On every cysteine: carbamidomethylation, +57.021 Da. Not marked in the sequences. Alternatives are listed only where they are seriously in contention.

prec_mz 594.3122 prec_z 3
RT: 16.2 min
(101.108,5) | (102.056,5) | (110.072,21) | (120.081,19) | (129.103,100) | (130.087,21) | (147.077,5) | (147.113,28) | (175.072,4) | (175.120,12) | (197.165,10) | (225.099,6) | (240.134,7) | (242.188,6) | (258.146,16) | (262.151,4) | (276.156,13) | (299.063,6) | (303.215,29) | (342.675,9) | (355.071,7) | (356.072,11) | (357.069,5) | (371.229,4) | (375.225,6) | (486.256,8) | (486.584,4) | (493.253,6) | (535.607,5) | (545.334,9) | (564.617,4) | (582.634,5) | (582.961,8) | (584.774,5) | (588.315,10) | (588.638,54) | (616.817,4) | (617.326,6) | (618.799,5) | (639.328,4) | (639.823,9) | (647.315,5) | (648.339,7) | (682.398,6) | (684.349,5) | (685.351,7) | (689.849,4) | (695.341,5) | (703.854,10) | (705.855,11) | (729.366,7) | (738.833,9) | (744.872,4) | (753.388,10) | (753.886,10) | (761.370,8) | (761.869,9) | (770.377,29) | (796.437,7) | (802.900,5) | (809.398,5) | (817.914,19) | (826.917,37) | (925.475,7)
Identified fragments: a1 = 101.11, E immonium = 102.06, H immonium = 110.07, y1-H2O = 129.10, y1-NH3 = 130.09, y1 = 147.11, b2 = 242.19, y2-H2O = 258.15, y2 = 276.16, b3 = 371.23, y3 = 375.23, b4 = 486.26, b8++ = 493.25, y5 = 545.33, precursor-H2O+++ = 588.32, precursor-NH3+++ = 588.64, b10++ = 618.80, y11-H2O++ = 639.33, y11-NH3++ = 639.82, b11++ = 647.32, y11++ = 648.34, y6 = 682.40, b12-NH3++ = 695.34, b12++ = 703.85, y12++ = 705.86, b13-NH3++ = 744.87, b13++ = 753.39, b13++ iso1 = 753.89, y13-H2O++ = 761.37, y13-NH3++ = 761.87, y13++ = 770.38, y7 = 796.44, b14-NH3++ = 809.40, b14++ = 817.91, y14++ = 826.92, y8 = 925.48
Top hit: KLEDQNKENHGLVEK
ID confidence: 99%
Modified residues: none; Precursor mass error: +1.8 ppm; Bonds covered: 12 of 14; From protein: Unconventional myosin-Vc (MYO5C, Q9NQX4); Position in protein: 897-911; Species: Homo sapiens; Measured neutral mass: 1779.915 Da

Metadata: The sample material stems from Homo sapiens. Proteins were proteolysed with trypsin. Precursors were fragmented using HCD.